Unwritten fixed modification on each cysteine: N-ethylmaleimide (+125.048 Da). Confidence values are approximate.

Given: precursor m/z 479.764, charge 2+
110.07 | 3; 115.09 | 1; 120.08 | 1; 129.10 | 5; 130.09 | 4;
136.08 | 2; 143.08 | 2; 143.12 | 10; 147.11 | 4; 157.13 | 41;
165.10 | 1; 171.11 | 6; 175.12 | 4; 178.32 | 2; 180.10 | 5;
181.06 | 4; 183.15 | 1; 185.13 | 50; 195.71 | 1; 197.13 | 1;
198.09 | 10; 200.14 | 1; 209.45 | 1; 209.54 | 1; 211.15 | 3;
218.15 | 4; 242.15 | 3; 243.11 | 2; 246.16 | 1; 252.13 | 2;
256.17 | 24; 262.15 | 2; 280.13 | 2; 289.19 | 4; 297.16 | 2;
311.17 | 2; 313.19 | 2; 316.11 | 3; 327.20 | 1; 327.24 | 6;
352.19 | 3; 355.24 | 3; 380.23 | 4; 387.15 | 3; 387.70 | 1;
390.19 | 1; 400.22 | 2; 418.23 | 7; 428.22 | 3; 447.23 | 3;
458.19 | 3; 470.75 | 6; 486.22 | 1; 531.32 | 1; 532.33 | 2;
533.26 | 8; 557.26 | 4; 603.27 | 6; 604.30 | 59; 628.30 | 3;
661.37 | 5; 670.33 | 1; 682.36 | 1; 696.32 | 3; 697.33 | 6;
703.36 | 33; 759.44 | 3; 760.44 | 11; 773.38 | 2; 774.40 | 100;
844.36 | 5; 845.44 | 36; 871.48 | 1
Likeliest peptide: LAAVADEAAK
ID confidence: very strong
Mods: none | Formula: C41H71N11O15 | Bonds covered: 9 of 9 | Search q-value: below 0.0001 | Cleavage: one end was not made by the enzyme | Stretches of unproven order: none
Fragment ions:
y8: 774.40
y6: 604.30
b2: 185.13
a2: 157.13
y9: 845.44
y7: 703.36
b3: 256.17
internal-AV-CO: 143.12
y5: 533.26
y4: 418.23
a4: 327.24
internal-AV: 171.11
precursor-H2O^2: 470.75
y1-H2O: 129.10
y1: 147.11
y3: 289.19
y2: 218.15
y1-NH3: 130.09
y7^2: 352.19
internal-ADE: 316.11
internal-ADEA: 387.15
b4: 355.24
internal-AAV: 242.15
internal-AAVA: 313.19
y4-H2O: 400.22
internal-AA: 143.08
y8^2: 387.70
internal-AA-CO: 115.09
y2-H2O: 200.14

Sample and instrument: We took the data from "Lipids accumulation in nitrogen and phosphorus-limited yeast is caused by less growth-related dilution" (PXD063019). The study's record names Yarrowia lipolytica and Rhodotorula toruloides. Sample conditions: strain: IFO0880; material: cells; method: label-free data-dependent acquisition, Orbitrap Fusion Lumos. The proteins underwent trypsin digestion. The experiment used HCD for fragmentation.